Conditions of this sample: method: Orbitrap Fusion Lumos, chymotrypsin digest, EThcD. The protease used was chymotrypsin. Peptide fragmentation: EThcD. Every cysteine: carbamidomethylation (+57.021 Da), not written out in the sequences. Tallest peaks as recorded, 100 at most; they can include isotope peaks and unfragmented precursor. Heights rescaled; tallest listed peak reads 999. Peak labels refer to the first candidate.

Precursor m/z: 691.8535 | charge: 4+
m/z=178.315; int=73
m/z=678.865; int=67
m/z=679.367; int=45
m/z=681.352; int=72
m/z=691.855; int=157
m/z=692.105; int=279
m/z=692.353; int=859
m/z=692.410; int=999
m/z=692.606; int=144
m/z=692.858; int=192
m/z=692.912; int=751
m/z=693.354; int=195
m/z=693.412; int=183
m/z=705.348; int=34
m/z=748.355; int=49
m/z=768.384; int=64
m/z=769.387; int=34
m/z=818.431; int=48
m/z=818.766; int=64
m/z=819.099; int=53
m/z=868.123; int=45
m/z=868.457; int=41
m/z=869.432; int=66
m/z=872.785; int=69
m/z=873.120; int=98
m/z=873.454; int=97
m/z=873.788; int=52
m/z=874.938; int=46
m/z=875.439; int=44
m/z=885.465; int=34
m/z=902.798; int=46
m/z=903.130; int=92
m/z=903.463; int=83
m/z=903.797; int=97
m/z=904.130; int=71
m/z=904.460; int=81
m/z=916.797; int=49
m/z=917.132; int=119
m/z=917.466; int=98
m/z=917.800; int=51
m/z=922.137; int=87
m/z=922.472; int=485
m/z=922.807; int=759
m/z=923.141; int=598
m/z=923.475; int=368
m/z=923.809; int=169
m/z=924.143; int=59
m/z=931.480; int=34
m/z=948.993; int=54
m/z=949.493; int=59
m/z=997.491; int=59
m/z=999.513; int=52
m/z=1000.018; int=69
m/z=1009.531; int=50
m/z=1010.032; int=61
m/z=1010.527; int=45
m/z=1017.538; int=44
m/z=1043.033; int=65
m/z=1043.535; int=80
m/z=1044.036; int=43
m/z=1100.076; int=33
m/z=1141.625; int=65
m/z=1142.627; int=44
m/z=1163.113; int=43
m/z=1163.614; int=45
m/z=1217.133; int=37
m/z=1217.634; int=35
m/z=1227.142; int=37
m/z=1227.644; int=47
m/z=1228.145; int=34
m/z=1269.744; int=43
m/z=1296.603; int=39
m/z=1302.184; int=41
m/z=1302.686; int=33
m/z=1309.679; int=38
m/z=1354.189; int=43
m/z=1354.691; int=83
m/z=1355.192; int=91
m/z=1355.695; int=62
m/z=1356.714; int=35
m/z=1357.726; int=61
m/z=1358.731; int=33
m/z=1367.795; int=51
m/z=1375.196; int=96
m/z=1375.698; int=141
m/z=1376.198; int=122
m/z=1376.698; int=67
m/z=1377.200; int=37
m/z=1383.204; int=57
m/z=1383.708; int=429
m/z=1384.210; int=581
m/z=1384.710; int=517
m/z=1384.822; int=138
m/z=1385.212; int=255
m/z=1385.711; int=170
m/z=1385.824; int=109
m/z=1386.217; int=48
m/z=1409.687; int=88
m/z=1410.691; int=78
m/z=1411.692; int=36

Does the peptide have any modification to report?
The answer is no.

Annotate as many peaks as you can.
748.36 is z6, 1017.54 is z8, 678.87 is z11++, 948.99 is z16++, 999.51 is z17++, 1043.03 is z18++, 681.35 is c6, 768.38 is c7, 869.43 is c8, 997.49 is c9, 1296.60 is c12, 1409.69 is c13, 705.35 is c13++, 874.94 is c16++, 931.48 is c17++, 1009.53 is c18++, 1163.11 is c21++, 1227.14 is c22++, 818.43 is c22+++, 872.79 is c23+++, 1357.73 is z11+H, 691.86 is p++++, 922.14 is p+++, 679.37 is z11++ isotope, 692.11 is p++++ isotope, 692.35 is p++++ 2nd isotope, 692.61 is p++++ 3rd isotope, 769.39 is c7 isotope, 818.77 is c22+++ isotope, 819.10 is c22+++ 2nd isotope, 873.12 is c23+++ isotope, 873.45 is c23+++ 2nd isotope, 873.79 is c23+++ 3rd isotope, 875.44 is c16++ isotope, 949.49 is z16++ isotope, 1000.02 is z17++ isotope, 1010.03 is c18++ isotope, 1010.53 is c18++ 2nd isotope, 1043.54 is z18++ isotope, 1044.04 is z18++ 2nd isotope, 1163.61 is c21++ isotope, 1227.64 is c22++ isotope, 1228.15 is c22++ 2nd isotope, 1358.73 is z11+H isotope, 1410.69 is c13 isotope, 1411.69 is c13 2nd isotope

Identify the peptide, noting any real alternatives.
GCVHPISTQSPDLEPILRHGIQYF (0.99)